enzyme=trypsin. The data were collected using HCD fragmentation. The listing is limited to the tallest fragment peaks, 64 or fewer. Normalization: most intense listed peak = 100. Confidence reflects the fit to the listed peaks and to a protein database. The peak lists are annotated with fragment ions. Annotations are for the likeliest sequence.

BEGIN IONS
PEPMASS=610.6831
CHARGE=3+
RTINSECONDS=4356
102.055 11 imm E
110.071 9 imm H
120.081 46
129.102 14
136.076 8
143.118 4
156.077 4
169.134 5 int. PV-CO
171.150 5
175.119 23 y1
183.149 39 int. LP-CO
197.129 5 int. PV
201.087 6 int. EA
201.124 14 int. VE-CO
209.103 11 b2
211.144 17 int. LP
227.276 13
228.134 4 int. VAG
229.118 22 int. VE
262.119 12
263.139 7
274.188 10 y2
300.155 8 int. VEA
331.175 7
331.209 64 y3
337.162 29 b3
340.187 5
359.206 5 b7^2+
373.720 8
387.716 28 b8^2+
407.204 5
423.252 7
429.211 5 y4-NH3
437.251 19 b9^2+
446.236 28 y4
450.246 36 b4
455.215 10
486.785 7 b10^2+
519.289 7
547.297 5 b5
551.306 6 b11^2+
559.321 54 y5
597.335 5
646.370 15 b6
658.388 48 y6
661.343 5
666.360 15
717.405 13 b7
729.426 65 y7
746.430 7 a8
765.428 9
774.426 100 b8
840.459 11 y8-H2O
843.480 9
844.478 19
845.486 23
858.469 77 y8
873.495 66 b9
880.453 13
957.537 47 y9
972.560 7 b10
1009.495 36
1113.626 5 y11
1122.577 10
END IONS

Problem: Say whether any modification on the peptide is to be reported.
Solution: None to report.

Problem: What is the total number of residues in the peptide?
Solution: It has 18 residues.

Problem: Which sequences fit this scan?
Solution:
1. AHQLPVAGVVEAVIDGVR	99%

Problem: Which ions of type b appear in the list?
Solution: b2, b3, b4, b5, b6, b7, b8, b9, b10 and b11.

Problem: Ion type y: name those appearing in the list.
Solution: y1, y2, y3, y4, y5, y6, y7, y8, y9 and y11.

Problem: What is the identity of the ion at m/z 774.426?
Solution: m/z 774.426 corresponds to b8, i.e. the first 8 residues (AHQLPVAG), charge 1+.

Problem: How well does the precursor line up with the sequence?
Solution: Theory gives m/z 610.6793; the error is then +6.3 ppm.